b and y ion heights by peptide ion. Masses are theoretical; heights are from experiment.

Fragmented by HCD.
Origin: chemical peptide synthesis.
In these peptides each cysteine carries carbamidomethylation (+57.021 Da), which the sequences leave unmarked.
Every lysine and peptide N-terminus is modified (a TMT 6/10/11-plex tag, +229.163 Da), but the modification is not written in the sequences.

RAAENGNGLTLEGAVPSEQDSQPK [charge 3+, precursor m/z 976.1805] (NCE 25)
473.328 176 y2
622.820 411 y9++
688.419 59 y4
728.391 118 b12++
756.902 118 b13++
792.421 411 b14++
841.955 999 b15++
1120.061 59 b20++
1227.607 118 b22++
1244.632 705 y9
1682.902 59 b15

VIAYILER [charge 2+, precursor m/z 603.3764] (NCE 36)
175.119 999 y1
304.162 40 y2
329.239 400 b1
417.246 30 y3
442.323 210 b2
513.360 420 b3
530.330 40 y4
676.423 619 b4
693.393 60 y5
764.430 150 y6
789.507 320 b5
877.514 280 y7
902.591 80 b6

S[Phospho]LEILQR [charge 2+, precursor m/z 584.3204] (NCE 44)
175.119 999 y1
303.178 160 y2
397.169 150 b1
416.262 170 y3
510.253 30 b2
529.346 370 y4
639.295 260 b3
658.388 150 y5
752.379 110 b4
771.472 130 y6

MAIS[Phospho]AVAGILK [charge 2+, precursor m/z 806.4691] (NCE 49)
361.211 999 b1
376.276 500 y1
432.248 869 b2
489.360 250 y2
545.332 170 b3
602.444 60 y3
659.465 120 y4
730.502 110 y5

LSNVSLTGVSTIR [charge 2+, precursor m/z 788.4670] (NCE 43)
175.119 999 y1
288.203 150 y2
343.254 609 b1
389.251 90 y3
430.286 290 b2
476.283 70 y4
544.329 629 b3
643.398 340 b4
730.430 350 b5
843.514 140 b6
846.504 70 y8
933.536 70 y9
944.561 60 b7
1001.583 80 b8
1401.815 80 b12

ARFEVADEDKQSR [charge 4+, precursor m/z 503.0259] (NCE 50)
175.119 966 y1
229.158 672 b2++
262.151 328 y2
301.207 524 b1
302.692 65 b3++
367.213 884 b4++
374.237 344 y4++
390.210 246 y3
416.748 180 b5++
431.751 82 y5++
452.266 213 b6++
457.308 82 b2
496.272 147 y6++
509.780 999 b7++
553.786 65 y7++
574.301 147 b8++
583.318 16 b11+++
604.377 33 b3
631.814 246 b9++
638.838 33 y9++
733.419 180 b4
747.467 16 y4
832.488 49 b5
903.525 33 b6
1018.552 147 b7
1147.594 16 b8
1262.621 65 b9

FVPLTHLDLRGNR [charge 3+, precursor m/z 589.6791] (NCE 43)
175.119 430 y1
251.646 20 y4++
289.162 30 y2
308.188 829 y5++
346.183 230 y3
365.701 30 y6++
377.239 739 b1
422.243 30 y7++
462.779 40 b6++
476.307 999 b2
490.773 70 y8++
541.297 60 y9++
573.360 90 b3
576.834 40 b8++
597.839 20 y10++
615.369 110 y5
646.365 230 y11++
686.444 210 b4
695.899 20 y12++
730.395 20 y6
787.492 150 b5
796.959 30 b12++
843.480 20 y7
924.550 10 b6
980.538 20 y8
1152.661 20 b8

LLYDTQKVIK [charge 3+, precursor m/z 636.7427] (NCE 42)
343.254 999 b1
376.276 759 y1
456.338 500 b2
473.347 130 y4++
489.360 500 y2
537.376 70 y5++
587.900 629 y6++
619.402 210 b3
645.413 120 y7++
660.900 320 b7++
710.434 160 b8++
726.945 230 y8++
734.429 619 b4
766.976 100 b9++
783.487 250 y9++
835.476 80 b5
945.686 70 y4
963.535 100 b6
1174.792 30 y6
1289.819 30 y7

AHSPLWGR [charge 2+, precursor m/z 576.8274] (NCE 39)
175.119 999 y1
232.140 110 y2
301.207 400 b1
311.679 150 b4++
418.220 100 y3
438.266 360 b2
525.298 400 b3
622.351 60 b4
628.357 330 y5
715.389 230 y6
735.435 160 b5
852.448 150 y7
978.536 170 b7

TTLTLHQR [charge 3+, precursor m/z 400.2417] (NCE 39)
175.119 390 y1
220.622 350 y3++
277.164 30 y4++
303.178 430 y2
327.688 10 y5++
331.218 380 b1
432.266 999 b2
440.236 669 y3
545.350 440 b3
553.320 250 y4
646.397 200 b4
654.368 160 y5
759.481 20 b5
767.452 10 y6
868.500 10 y7

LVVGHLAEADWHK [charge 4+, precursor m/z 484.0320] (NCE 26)
257.171 280 y2++
343.254 20 b1
350.211 929 y3++
368.239 539 b5++
376.276 330 y1
400.219 10 y8+++
407.724 20 y4++
424.781 210 b6++
442.323 60 b2
443.243 70 y5++
445.905 110 y9+++
460.300 120 b7++
464.912 50 y10+++
507.764 100 y6++
513.335 150 y2
519.951 40 b12+++
524.821 140 b8++
541.391 50 b3
543.282 549 y7++
560.340 60 b9++
598.413 340 b4
599.825 440 y8++
617.853 999 b10++
668.354 20 y9++
699.414 20 y3
710.893 20 b11++
735.471 100 b5
814.441 20 y4
848.556 20 b6